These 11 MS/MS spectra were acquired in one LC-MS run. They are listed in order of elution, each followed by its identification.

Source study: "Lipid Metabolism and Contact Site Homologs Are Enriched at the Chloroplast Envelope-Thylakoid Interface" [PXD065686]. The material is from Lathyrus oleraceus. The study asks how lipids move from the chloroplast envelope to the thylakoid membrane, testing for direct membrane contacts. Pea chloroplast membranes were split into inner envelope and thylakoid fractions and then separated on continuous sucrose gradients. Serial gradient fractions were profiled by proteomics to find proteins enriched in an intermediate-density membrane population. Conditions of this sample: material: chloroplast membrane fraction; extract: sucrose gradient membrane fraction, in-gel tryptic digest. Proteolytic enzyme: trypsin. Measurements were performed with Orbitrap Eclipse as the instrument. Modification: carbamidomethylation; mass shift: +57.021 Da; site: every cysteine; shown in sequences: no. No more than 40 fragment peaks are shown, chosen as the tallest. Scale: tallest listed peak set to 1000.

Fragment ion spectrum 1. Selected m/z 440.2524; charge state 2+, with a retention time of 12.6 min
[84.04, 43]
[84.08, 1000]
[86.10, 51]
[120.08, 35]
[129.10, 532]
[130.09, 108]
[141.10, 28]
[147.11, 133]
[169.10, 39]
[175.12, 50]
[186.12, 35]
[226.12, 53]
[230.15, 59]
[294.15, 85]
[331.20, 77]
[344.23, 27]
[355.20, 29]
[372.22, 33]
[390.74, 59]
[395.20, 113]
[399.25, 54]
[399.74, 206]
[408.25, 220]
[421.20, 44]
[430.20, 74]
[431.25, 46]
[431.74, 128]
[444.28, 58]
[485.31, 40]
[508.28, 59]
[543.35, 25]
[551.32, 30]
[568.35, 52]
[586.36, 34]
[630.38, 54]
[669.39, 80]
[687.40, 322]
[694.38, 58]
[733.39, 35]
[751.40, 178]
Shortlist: {"KGSVLTM(+15.99)K": 0.99}
Error: +0.8 ppm
Observed mass: 878.490 Da
Order not shown by the fragments: S3-V4
Peak annotations: imm K-17 84.08 | imm L/I 86.10 | y1-18 129.10 | y1-17 130.09 | y1 147.11 | b2-17 169.10 | b2 186.12 | y2-64 230.15 | y2 294.15 | y3-64 331.20 | a4 344.23 | b4-17 355.20 | b4 372.22 | y3 395.20 | precursor-64(2+) 408.25 | precursor-18(2+) 431.25 | precursor-17(2+) 431.74 | y4-64 444.28 | b5 485.31 | y4 508.28 | y5-64 543.35 | b6-18 568.35 | b6 586.36 | y6-64 630.38 | b7-64 669.39 | y7-64 687.40 | y6 694.38 | b7 733.39 | y7 751.40

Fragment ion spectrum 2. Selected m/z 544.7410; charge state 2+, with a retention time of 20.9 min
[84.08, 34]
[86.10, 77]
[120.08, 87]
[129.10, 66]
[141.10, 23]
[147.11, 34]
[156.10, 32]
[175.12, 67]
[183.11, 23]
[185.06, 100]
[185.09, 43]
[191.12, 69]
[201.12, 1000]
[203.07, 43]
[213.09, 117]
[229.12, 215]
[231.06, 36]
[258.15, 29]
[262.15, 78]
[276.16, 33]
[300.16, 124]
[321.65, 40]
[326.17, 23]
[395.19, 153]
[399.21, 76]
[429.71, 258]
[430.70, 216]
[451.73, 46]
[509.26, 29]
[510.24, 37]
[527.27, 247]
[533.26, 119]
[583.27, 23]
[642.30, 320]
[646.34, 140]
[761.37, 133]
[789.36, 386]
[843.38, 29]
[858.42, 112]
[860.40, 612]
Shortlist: {"DDPDLGAEEK": 0.99}
Error: +0.5 ppm
Observed mass: 1087.467 Da
Order not shown by the fragments: G6-E8
Peak annotations: imm K-17 84.08 | imm L/I 86.10 | y1-18 129.10 | y1 147.11 | a2 203.07 | b2 231.06 | y2-18 258.15 | y2 276.16 | y8(2+) 429.71 | y5 533.26 | y6 646.34 | y7 761.37 | y8 858.42
Apparently also in the isolation window: DIAFDQHSR (2+, m/z 544.76): y1 175.12 | b2 229.12 | y2 262.15 | b3 300.16 | y3 399.21 | y4 527.27 | y5 642.30 | y6 789.36 | y7 860.40

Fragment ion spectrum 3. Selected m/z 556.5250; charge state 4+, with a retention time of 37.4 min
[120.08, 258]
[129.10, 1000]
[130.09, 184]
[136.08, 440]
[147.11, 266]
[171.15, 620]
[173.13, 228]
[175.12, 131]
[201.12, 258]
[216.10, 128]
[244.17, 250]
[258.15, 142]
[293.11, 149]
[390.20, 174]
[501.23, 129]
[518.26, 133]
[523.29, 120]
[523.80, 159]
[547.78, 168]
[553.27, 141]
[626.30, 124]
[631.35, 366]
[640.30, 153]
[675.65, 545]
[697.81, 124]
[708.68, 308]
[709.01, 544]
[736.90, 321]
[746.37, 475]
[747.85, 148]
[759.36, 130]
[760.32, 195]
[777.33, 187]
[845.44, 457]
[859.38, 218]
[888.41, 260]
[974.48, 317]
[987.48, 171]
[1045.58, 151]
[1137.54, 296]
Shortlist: {"VVEERDETKYEVDLQNEK": 0.99}
Error: +0.3 ppm
Observed mass: 2222.071 Da
Order not shown by the fragments: E3-K9, N16-E17
Peak annotations: y1-18 129.10 | y1-17 130.09 | imm Y 136.08 | y1 147.11 | a2 171.15 | y2-18 258.15 | internal YE 293.11 | y3 390.20 | y4-17 501.23 | y4 518.26 | y5 631.35 | y16(3+) 675.65 | y17(3+) 708.68 | y17(3+) 13C 709.01 | y6 746.37 | y7 845.44 | y8 974.48 | y9 1137.54

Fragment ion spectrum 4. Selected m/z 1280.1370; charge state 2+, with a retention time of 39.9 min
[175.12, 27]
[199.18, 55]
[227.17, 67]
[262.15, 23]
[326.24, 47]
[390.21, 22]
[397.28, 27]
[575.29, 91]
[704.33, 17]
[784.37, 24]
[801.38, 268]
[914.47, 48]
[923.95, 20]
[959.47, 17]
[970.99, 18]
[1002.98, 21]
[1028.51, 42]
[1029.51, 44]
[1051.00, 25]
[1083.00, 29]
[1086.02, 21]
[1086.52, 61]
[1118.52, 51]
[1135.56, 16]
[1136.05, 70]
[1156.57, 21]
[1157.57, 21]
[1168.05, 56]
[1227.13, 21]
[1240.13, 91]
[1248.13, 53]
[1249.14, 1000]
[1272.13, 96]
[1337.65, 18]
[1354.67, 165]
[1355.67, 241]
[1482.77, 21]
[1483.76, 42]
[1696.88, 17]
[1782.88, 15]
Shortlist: {"IIVACSAGGTM(+15.99)KPTQNLPEGQQSR": 0.99}
Error: +0.5 ppm
Observed mass: 2558.259 Da
Order not shown by the fragments: C5-M11, P13-T14, G20-Q21
Peak annotations: y1 175.12 | a2 199.18 | b2 227.17 | y2 262.15 | b3 326.24 | y3 390.21 | b4 397.28 | y5 575.29 | y6 704.33 | y7 801.38 | y8 914.47 | y9 1028.51 | y9 13C 1029.51 | y10 1156.57 | y10 13C 1157.57 | precursor-64(2+) 1248.13 | y12-17 1337.65 | y12 1354.67 | y12 13C 1355.67 | y13 1482.77

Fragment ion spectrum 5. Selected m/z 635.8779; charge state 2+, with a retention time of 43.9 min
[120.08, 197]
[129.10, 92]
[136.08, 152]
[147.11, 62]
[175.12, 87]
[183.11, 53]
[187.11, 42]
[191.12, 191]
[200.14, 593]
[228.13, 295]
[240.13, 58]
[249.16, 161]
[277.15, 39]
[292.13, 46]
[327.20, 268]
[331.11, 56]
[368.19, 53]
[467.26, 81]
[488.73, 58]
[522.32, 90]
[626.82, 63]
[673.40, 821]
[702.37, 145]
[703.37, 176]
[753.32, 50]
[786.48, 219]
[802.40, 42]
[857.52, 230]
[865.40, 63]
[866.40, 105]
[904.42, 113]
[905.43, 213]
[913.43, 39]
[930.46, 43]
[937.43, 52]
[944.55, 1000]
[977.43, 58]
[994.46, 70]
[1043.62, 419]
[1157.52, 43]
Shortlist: {"NLVSALPSSVKR": 0.99}
Error: +0.6 ppm
Observed mass: 1269.741 Da
Order not shown by the fragments: N1-L2, P7-K11
Peak annotations: y1 175.12 | internal VS 187.11 | a2 200.14 | b2 228.13 | b3 327.20 | b5-18 467.26 | y10(2+) 522.32 | y6 673.40 | y7 786.48 | y8 857.52 | y9 944.55 | y10 1043.62

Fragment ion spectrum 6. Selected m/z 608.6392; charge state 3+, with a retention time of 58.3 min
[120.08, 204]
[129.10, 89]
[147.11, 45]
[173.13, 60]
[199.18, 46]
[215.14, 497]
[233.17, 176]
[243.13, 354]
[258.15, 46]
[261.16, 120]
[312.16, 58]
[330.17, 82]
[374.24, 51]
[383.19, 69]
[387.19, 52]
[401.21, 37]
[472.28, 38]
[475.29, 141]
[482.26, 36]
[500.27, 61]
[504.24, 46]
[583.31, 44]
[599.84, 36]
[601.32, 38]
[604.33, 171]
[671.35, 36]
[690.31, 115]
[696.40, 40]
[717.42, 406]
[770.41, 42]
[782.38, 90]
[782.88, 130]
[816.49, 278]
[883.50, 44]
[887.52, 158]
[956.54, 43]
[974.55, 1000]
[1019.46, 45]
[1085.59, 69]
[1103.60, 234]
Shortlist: {"FLSLTDKDTLGEGDNAK": 0.90}
Error: +0.5 ppm
Observed mass: 1822.896 Da
Order not shown by the fragments: F1-L2, S3-K7, D8-L10, G11-E12, G13-A16
Peak annotations: imm F 120.08 | y1-18 129.10 | y1 147.11 | a2 233.17 | b2 261.16 | y5 504.24 | y7 690.31 | y15(2+) 782.38 | y15(2+) 13C 782.88 | y10 1019.46
Apparently also in the isolation window: IESAVLETLNK (2+, m/z 608.84): b2 243.13 | b3 330.17 | y3 374.24 | b4 401.21 | y4 475.29 | b5 500.27 | y5 604.33 | y6 717.42 | y7 816.49 | y8 887.52 | y9 974.55 | y10 1103.60

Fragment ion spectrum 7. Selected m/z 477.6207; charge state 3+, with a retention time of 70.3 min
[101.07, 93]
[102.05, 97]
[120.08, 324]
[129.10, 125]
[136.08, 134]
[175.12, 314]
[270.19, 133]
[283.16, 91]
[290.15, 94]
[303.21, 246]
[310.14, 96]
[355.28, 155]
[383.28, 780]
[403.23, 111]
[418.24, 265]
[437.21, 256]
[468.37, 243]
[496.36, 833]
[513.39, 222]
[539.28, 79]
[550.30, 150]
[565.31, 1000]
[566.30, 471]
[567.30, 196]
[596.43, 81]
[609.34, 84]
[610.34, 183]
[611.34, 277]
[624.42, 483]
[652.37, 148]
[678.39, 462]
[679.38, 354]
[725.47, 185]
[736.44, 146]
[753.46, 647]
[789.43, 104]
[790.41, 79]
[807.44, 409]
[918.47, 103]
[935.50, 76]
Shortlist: {"RIILQELFDRK": 0.99}
Error: -0.2 ppm
Observed mass: 1429.840 Da
Order not shown by the fragments: R1-I2, R10-K11
Peak annotations: imm Q 101.07 | imm E 102.05 | imm F 120.08 | y1-18 129.10 | b2 270.19 | y4(2+) 283.16 | y2 303.21 | a3 355.28 | b3 383.28 | y3 418.24 | a4 468.37 | b4 496.36 | y4 565.31 | a5 596.43 | b5 624.42 | y5 678.39 | a6 725.47 | b6-17 736.44 | b6 753.46 | y6-18 789.43 | y6-17 790.41 | y6 807.44 | y7-17 918.47 | y7 935.50

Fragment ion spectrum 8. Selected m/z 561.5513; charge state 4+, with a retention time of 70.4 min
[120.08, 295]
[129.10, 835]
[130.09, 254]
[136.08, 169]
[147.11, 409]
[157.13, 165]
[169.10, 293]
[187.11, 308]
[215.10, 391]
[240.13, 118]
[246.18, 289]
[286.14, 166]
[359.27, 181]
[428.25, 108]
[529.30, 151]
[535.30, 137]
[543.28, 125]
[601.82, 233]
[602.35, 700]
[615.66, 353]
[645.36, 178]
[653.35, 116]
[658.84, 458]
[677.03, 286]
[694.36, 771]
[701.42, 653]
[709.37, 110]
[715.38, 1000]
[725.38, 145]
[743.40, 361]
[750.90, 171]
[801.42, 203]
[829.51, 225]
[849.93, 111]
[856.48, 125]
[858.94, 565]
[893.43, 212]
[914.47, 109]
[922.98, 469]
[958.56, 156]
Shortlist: {"VDAIKDTLANDEEKVGADIVK": 0.99}
Error: +3.0 ppm
Observed mass: 2242.176 Da
Order not shown by the fragments: D11-E12, A17-D18
Peak annotations: y1-18 129.10 | y1-17 130.09 | y1 147.11 | a2 187.11 | b2 215.10 | y2 246.18 | b3 286.14 | y3 359.27 | internal DAIK 428.25 | y10-18(2+) 535.30 | y11(2+) 601.82 | y6 602.35 | y17(3+) 615.66 | y18(3+) 653.35 | y12(2+) 658.84 | y19(3+) 677.03 | y13(2+) 694.36 | y7 701.42 | y20(3+) 715.38 | b7-18 725.38 | b7 743.40 | y14(2+) 750.90 | y15(2+) 801.42 | y8 829.51 | b16(2+) 849.93 | b8 856.48 | y16(2+) 858.94 | y17-17(2+) 914.47 | y17(2+) 922.98 | y9 958.56

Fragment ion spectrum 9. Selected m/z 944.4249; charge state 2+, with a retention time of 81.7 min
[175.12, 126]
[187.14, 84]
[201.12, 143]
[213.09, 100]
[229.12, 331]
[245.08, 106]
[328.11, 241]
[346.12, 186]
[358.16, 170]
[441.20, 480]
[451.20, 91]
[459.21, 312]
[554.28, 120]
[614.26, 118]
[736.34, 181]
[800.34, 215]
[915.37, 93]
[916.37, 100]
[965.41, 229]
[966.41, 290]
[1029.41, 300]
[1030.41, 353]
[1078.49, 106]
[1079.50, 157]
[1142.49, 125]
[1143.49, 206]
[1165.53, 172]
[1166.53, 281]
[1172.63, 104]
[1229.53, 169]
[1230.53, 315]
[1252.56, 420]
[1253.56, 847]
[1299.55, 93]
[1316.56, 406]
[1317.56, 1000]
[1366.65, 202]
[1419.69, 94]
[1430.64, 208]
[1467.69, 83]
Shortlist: {"LDETISSINDWYM(+15.99)ER": 0.99}
Error: -0.2 ppm
Observed mass: 1886.835 Da
Order not shown by the fragments: L1-D2, M13-E14
Peak annotations: y1 175.12 | a2 201.12 | b2 229.12 | internal DET-18 328.11 | internal DET 346.12 | b3 358.16 | b4-18 441.20 | y3 451.20 | b4 459.21 | b5-18 554.28 | y4 614.26 | y5-64 736.34 | y5 800.34 | y6 915.37 | y6 13C 916.37 | y7-64 965.41 | y7 1029.41 | y7 13C 1030.41 | y8-64 1078.49 | y8 1142.49 | y9-64 1165.53 | y9 1229.53 | y10-64 1252.56 | y10 1316.56

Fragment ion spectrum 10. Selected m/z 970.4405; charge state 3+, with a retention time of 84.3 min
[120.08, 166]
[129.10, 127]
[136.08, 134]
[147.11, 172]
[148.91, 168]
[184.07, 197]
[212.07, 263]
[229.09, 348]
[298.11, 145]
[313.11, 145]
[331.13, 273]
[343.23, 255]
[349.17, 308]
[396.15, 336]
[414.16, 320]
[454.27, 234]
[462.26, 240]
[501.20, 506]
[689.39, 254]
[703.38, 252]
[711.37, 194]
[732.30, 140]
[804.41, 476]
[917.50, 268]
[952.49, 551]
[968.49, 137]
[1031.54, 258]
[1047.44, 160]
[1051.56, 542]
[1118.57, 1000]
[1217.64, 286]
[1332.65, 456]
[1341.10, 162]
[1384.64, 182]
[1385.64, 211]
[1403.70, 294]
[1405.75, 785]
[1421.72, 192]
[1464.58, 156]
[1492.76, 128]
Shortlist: {"NNSENSSYSHADSLADVSNIDNLLSDK": 0.90}
Error: +1.3 ppm
Observed mass: 2908.300 Da
Order not shown by the fragments: S3-L14, N22-L23, S25-D26
Peak annotations: y1-18 129.10 | imm Y 136.08 | y1 147.11 | b2-17 212.07 | b2 229.09 | b3-18 298.11 | internal NSE-18 313.11 | internal NSE 331.13 | y3 349.17 | y4 462.26 | y6 689.39 | y7 804.41 | y8 917.50 | y9 1031.54 | y10 1118.57 | y11 1217.64 | y12 1332.65 | y25(2+) 1341.10 | y13 1403.70

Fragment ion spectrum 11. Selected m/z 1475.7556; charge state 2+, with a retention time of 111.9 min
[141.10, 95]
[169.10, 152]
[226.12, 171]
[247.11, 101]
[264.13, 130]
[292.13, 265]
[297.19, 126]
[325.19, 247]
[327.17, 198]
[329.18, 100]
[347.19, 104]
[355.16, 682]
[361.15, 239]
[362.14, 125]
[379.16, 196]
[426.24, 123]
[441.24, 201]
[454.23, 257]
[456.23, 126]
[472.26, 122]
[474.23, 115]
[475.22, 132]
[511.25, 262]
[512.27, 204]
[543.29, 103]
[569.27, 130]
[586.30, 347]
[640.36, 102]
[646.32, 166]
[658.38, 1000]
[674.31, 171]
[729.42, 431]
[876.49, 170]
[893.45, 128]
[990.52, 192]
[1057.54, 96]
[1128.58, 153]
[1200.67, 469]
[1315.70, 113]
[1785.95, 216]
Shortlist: {"QYSLPAGEVGYPGGIFNPLNFAPTLEAK": 0.90}
Error: +1.8 ppm
Observed mass: 2949.497 Da
Order not shown by the fragments: Q1-Y2, L4-Y11, P12-N17, P18-L19, P23-L25, E26-K28
Peak annotations: internal PA-28 141.10 | internal PA 169.10 | internal PAG 226.12 | a2 264.13 | b2 292.13 | internal NPL 325.19 | y3-18 329.18 | y3 347.19 | internal PAGE 355.16 | b3-18 361.15 | b3-17 362.14 | b3 379.16 | internal PTLE 441.24 | internal PAGEV 454.23 | internal IFNP 472.26 | b4-18 474.23 | b4-17 475.22 | internal PAGEVG 511.25 | internal PLNFA 543.29 | internal PGGIFN 586.30 | y6-18 640.36 | y6 658.38 | y7 729.42 | y8 876.49 | y9 990.52 | y11 1200.67 | y17 1785.95